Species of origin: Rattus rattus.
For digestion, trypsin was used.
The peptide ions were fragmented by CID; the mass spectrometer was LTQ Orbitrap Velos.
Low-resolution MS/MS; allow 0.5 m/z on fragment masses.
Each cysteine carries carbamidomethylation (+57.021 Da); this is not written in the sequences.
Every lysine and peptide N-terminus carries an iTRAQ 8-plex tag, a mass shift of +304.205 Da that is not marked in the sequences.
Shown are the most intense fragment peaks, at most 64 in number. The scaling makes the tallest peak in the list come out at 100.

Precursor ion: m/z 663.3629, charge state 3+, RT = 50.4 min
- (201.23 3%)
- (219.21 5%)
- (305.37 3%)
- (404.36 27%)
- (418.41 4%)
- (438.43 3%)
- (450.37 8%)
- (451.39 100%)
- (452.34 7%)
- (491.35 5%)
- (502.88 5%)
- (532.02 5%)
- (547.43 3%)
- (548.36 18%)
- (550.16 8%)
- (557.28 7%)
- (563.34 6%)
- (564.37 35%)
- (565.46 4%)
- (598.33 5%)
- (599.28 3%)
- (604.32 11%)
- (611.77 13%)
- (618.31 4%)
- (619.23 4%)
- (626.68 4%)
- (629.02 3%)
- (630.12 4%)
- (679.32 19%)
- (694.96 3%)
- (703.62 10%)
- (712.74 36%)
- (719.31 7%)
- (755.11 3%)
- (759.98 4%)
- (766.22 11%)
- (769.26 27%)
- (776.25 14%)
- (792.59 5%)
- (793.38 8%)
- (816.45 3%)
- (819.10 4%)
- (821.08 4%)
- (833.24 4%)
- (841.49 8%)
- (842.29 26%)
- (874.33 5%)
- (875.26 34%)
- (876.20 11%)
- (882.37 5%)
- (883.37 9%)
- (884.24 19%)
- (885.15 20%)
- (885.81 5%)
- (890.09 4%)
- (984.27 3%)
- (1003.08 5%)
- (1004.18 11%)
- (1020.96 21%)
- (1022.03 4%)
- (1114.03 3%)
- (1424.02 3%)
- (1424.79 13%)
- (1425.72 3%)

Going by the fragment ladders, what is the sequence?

In neutral form, the 3+ precursor at m/z 663.3629 has a mass of 1987.067 Da.

y ladder as read from the C-terminus, with water plus a proton (19.018) as the base:
y1 451.39: +432.37 = K(+304.21)
y2 564.37: +112.98 = L/I
y3 679.32: +114.95 = D
y4 766.22: +86.90 = S
y ion 984.27: +218.05 = possibly A + F, or A + M(+15.99), or M + S
Step from the final y ion to the whole peptide (MH+): 1003.80 = an unread stretch

b ions read from the N-terminal end; the starting point is a proton (1.007):
b1 404.36: +403.35 = V with the terminal +304.21
b2 491.35: +86.99 = S
b3 604.32: +112.97 = L/I
b4 719.31: +114.99 = D
b5 776.25: +56.94 = G
b6 875.26: +99.01 = V
b ion 1424.79: +549.53 = an unread stretch
Remainder from the last b ion to MH+ minus water: 545.27 = possibly K(+304.21) + L/I

Joining the ladders at b 875.26 and y 984.27: 129.55 = E

Partial sequence: VSLDGVE<gap 218.05>SDLK. Any L could be I.

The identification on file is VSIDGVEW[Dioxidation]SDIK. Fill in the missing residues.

W[Dioxidation] accounts for the 218.05 gap (calc. 218.069).
Peptide mass: 1987.072 Da (calculated).

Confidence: 90%
Peak annotations:
ion	m/z
b(1)	404.36
b(6)++	438.43
y(1)	451.39
y(1) M+1	452.34
b(2)	491.35
b(7)++	502.88
y(6)-H2O++	548.36
y(6)++	557.28
y(2)	564.37
y(2) M+1	565.46
b(3)	604.32
b(8)++	611.77
y(3)	679.32
b(10)-H2O++	703.62
b(10)++	712.74
b(4)	719.31
y(4)	766.22
b(11)++	769.26
b(5)	776.25
b(6)	875.26
b(6) M+1	876.20
y(5)	984.27
b(10)	1424.79
b(10) M+1	1425.72